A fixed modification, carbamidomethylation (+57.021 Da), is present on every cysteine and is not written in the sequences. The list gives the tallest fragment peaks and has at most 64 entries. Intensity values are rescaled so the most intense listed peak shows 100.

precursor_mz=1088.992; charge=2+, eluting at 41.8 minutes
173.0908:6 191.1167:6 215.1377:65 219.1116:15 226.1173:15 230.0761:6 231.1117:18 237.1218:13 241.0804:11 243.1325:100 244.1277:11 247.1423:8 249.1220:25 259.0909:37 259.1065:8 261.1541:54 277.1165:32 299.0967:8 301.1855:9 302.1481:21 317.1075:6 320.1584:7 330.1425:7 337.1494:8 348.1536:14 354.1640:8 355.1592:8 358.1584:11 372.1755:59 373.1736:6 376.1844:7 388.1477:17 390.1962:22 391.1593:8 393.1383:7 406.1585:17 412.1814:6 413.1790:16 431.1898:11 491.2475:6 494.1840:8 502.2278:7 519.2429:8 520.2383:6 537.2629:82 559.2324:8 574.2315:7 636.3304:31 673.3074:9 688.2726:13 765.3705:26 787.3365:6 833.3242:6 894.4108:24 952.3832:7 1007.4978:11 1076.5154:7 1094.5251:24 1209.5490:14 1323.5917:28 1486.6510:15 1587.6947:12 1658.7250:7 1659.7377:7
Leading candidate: LEEFATYNDSLEEVFENK
Conf.: confident
Mods: none | Molecular formula: C97H141N21O36 | Theoretical neutral mass: 2175.9848 Da | Intensity explained: 85% | Backbone bonds with an ion: 15 of 17 | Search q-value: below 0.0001 | From protein: RNA polymerase Rpb6 (Fjoh_3468, A5FE80) | Measured neutral mass: 2175.969 Da
Marked peaks: 261.1541 y2 +NK, 390.1962 y3 +E, 537.2629 y4 +F, 636.3304 y5 +V, 765.3705 y6 +E, 894.4108 y7 +E, 1007.4978 y8 +L, 1094.5251 y9 +S, 1209.5490 y10 +D, 1323.5917 y11 +N, 1486.6510 y12 +Y, 1587.6947 y13 +T, 1658.7250 y14 +A, 243.1325 b2 +LE, 372.1755 b3 +E, 519.2429 b4 +F, 244.1277 y2-NH3, 373.1736 y3-NH3, 520.2383 y4-NH3, 1076.5154 y9-H2O, 354.1640 b3-H2O, 673.3074 b6-H2O, 215.1377 a2, 491.2475 a4, 173.0908 internal AT, 191.1167 internal FA-CO, 219.1116 internal FA, 230.0761 internal ND, 241.0804 internal EE-H2O, 247.1423 internal VF, 249.1220 internal EF-CO, 259.0909 internal EE, 259.1065 internal EF-H2O, 277.1165 internal EF, 299.0967 internal NDS-H2O, 302.1481 internal FAT-H2O, 317.1075 internal NDS, 320.1584 internal FAT, 330.1425 internal EFA-H2O, 348.1536 internal EFA, 358.1584 internal EEV, 376.1844 internal EVF, 388.1477 internal EEF-H2O, 391.1593 internal FEN, 393.1383 internal YND, 406.1585 internal EEF, 494.1840 internal TYND, 1659.7377 y14 isotope

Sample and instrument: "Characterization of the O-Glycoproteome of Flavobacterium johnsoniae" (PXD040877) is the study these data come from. Source organism: Flavobacterium johnsoniae UW101. Sample details: strain: UW101; material: soluble fraction; extract: SDS-PAGE gel bands, trypsin digest. Peptides were generated by digestion with trypsin. Analysis was carried out on Orbitrap Fusion Lumos.